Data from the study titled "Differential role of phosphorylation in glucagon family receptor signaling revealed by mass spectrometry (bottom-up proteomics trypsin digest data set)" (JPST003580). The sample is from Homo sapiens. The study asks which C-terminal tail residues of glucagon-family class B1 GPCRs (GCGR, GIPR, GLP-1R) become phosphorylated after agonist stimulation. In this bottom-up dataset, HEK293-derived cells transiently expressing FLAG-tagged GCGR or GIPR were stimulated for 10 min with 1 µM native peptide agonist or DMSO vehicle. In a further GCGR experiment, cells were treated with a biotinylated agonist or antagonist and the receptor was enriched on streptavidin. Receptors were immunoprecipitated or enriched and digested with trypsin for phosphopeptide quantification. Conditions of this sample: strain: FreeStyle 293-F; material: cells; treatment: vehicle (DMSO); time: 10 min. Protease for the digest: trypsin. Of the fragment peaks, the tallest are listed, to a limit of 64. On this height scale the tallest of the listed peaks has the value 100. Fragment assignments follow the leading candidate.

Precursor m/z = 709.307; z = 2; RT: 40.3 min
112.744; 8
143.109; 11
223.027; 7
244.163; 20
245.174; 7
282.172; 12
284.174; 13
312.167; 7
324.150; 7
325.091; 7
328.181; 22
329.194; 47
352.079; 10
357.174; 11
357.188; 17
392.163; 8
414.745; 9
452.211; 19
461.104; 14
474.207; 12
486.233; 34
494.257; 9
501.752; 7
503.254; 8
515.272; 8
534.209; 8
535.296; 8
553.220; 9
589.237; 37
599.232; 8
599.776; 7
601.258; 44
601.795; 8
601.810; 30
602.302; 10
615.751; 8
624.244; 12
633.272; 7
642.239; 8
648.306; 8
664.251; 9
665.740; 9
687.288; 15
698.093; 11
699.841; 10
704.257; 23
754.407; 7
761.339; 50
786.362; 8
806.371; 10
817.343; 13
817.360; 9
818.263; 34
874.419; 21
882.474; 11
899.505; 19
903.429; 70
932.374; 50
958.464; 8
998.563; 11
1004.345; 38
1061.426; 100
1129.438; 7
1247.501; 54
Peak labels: y2 +PK = 244.163, y4 +DD = 474.207, y5 +D = 589.237, y6 +D = 704.257, y7 +L = 817.360, y8 +D = 932.374, y9 +E = 1061.426, y10 +W = 1247.501, y10^2 = 624.244, b2 +[Carbamidomethyl]-IW = 357.188, b3 +E = 486.233, b4 +D = 601.258, y10-NH3^2 = 615.751, a2 = 329.194
Candidates: {"[Carbamidomethyl]-IWEDLDDDDPK": 0.90}
Modified residues: carbamidomethylation on the N-terminus
Calculated monoisotopic mass: 1416.6045 Da
Intensity explained: 41%
Organism: Homo sapiens
Stretches of unproven order: P10-K11